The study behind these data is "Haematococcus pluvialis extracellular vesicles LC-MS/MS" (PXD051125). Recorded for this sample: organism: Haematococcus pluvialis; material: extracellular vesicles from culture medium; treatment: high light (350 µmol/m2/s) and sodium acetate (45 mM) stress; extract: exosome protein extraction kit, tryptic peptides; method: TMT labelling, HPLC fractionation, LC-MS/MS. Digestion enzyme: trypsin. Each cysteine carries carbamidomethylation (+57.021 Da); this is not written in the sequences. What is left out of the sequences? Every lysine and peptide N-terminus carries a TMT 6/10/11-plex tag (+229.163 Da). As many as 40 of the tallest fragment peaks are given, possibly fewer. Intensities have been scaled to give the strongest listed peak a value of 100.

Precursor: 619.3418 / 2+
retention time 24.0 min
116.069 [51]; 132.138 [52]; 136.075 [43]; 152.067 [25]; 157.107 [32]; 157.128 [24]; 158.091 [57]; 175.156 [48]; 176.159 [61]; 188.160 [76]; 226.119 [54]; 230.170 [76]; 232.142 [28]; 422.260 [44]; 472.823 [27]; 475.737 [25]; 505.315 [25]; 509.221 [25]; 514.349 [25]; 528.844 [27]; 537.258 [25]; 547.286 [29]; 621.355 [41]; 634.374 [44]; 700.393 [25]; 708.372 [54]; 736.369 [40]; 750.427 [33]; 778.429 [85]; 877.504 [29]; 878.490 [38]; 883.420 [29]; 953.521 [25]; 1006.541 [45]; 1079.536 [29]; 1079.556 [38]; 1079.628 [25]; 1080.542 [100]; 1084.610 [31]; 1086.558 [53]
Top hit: GYALGSVEGR
Estimated confidence: high
Modifications: only the fixed ones | Chemical formula: C51[13C]4H89N14[15N]O17 | Theoretical neutral mass: 1236.6665 Da | Precursor mass error: +2.0 ppm | Cleavages seen: 5 of 9 | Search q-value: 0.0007
Annotation:
116.069 [51] none; 132.138 [52] none; 136.075 [43] immonium Y; 152.067 [25] none; 157.107 [32] y1-H2O; 157.128 [24] none; 158.091 [57] y1-NH3; 175.156 [48] none; 176.159 [61] none; 188.160 [76] none; 226.119 [54] none; 230.170 [76] tag ion; 232.142 [28] y2; 422.260 [44] a2; 472.823 [27] none; 475.737 [25] none; 505.315 [25] none; 509.221 [25] none; 514.349 [25] none; 528.844 [27] none; 537.258 [25] none; 547.286 [29] y5; 621.355 [41] none; 634.374 [44] b4; 700.393 [25] none; 708.372 [54] none; 736.369 [40] none; 750.427 [33] none; 778.429 [85] b6; 877.504 [29] b7; 878.490 [38] none; 883.420 [29] none; 953.521 [25] none; 1006.541 [45] b8; 1079.536 [29] none; 1079.556 [38] none; 1079.628 [25] none; 1080.542 [100] none; 1084.610 [31] none; 1086.558 [53] none